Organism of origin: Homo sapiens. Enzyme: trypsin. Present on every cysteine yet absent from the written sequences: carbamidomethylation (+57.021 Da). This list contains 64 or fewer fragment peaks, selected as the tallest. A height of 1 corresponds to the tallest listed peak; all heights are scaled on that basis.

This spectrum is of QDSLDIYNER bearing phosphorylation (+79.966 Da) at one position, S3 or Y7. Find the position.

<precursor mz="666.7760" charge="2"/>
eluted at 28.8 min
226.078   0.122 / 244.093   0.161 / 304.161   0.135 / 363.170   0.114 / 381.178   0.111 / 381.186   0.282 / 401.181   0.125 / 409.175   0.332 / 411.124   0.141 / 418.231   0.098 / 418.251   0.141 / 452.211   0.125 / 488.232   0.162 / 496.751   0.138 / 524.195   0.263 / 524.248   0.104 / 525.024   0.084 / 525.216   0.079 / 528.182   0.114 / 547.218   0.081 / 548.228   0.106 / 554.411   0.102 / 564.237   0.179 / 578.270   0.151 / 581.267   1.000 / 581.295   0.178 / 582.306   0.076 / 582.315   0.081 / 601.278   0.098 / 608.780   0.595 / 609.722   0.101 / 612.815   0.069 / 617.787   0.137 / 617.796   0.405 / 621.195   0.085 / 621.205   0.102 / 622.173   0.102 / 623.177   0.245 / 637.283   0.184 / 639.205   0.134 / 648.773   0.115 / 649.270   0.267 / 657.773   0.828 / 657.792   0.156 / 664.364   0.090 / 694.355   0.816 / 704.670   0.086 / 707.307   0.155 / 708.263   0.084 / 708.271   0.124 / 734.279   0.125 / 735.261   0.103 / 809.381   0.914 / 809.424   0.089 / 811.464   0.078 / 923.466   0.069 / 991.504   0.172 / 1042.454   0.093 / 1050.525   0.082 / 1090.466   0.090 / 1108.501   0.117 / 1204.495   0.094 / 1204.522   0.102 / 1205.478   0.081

Checked against y4 at 581.267, y5 at 694.355 and y6 at 809.381: S3 fits, no fit for Y7. Answer: S3 (QDS[Phospho]LDIYNER).

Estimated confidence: confident
Annotated peaks: {"y2": 304.161, "y4": 581.267, "y5": 694.355, "y6": 809.381, "y9": 1204.495, "b2": 244.093, "b5": 639.205, "y3-NH3": 401.181, "y4-NH3": 564.237, "b2-H2O": 226.078, "b5-H2O": 621.195, "b5-NH3": 622.173, "b6-H2O": 734.279, "b6-NH3": 735.261, "p-H3PO4^2": 617.787, "p-H2O^2": 657.773}